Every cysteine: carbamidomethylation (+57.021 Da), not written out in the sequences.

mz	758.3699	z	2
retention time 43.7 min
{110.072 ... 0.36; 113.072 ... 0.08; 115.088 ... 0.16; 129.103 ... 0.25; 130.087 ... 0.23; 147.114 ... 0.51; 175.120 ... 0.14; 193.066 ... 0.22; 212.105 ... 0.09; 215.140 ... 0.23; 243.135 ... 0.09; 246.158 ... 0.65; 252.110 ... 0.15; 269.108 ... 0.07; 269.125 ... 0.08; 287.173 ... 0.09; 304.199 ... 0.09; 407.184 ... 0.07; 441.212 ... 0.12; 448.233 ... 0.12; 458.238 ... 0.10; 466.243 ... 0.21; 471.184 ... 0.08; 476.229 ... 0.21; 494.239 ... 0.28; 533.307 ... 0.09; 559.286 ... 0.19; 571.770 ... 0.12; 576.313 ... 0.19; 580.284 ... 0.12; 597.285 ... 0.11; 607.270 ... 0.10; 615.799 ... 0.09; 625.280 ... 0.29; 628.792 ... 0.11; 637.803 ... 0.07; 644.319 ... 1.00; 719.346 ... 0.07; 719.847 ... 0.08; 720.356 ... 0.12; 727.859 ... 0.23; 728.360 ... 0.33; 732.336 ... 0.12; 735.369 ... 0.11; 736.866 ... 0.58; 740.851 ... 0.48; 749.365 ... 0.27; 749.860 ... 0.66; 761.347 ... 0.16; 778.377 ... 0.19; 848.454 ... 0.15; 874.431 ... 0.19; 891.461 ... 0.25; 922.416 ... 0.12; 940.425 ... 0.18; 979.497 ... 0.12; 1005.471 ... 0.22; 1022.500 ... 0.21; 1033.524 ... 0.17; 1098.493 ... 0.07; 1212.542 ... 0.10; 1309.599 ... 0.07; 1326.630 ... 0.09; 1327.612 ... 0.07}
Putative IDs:
1. ELNHMLSDTGNR[+0.9840]K: 99%
Modified residues: citrullination on R12
Formula: C61H102N20O23S
Calculated monoisotopic mass: 1514.7147 Da
Error: +6.9 ppm
Organism: Homo sapiens
Annotated peaks:
{110.072 ... 0.36 (imm. H); 113.072 ... 0.08 (none); 115.088 ... 0.16 (none); 129.103 ... 0.25 (y1-18); 130.087 ... 0.23 (y1-17); 147.114 ... 0.51 (y1); 175.120 ... 0.14 (none); 193.066 ... 0.22 (none); 212.105 ... 0.09 (none); 215.140 ... 0.23 (a2); 243.135 ... 0.09 (b2); 246.158 ... 0.65 (none); 252.110 ... 0.15 (int NH); 269.108 ... 0.07 (int HM); 269.125 ... 0.08 (none); 287.173 ... 0.09 (y2-17); 304.199 ... 0.09 (y2); 407.184 ... 0.07 (none); 441.212 ... 0.12 (none); 448.233 ... 0.12 (none); 458.238 ... 0.10 (y4-17); 466.243 ... 0.21 (a4); 471.184 ... 0.08 (none); 476.229 ... 0.21 (b4-18); 494.239 ... 0.28 (b4); 533.307 ... 0.09 (none); 559.286 ... 0.19 (y5-17); 571.770 ... 0.12 (y10-17(2+)); 576.313 ... 0.19 (y5); 580.284 ... 0.12 (y10(2+)); 597.285 ... 0.11 (a5); 607.270 ... 0.10 (b5-18); 615.799 ... 0.09 (none); 625.280 ... 0.29 (b5); 628.792 ... 0.11 (y11-17(2+)); 637.803 ... 0.07 (none); 644.319 ... 1.00 (none); 719.346 ... 0.07 (none); 719.847 ... 0.08 (none); 720.356 ... 0.12 (b6-18); 727.859 ... 0.23 (none); 728.360 ... 0.33 (none); 732.336 ... 0.12 (none); 735.369 ... 0.11 (none); 736.866 ... 0.58 (none); 740.851 ... 0.48 (none); 749.365 ... 0.27 (precursor-18(2+)); 749.860 ... 0.66 (precursor-17(2+)); 761.347 ... 0.16 (y7-17); 778.377 ... 0.19 (y7); 848.454 ... 0.15 (none); 874.431 ... 0.19 (y8-17); 891.461 ... 0.25 (y8); 922.416 ... 0.12 (b8-18); 940.425 ... 0.18 (b8); 979.497 ... 0.12 (none); 1005.471 ... 0.22 (y9-17); 1022.500 ... 0.21 (y9); 1033.524 ... 0.17 (none); 1098.493 ... 0.07 (b10); 1212.542 ... 0.10 (b11); 1309.599 ... 0.07 (none); 1326.630 ... 0.09 (none); 1327.612 ... 0.07 (none)}

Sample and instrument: Derived from Homo sapiens. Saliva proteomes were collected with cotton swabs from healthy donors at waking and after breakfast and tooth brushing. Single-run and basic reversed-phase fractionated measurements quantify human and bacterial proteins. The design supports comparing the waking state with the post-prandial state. Sample details: material: saliva; clinical group: healthy; fraction: 2. The protein sample was treated with trypsin for digestion. Ion dissociation was performed by HCD.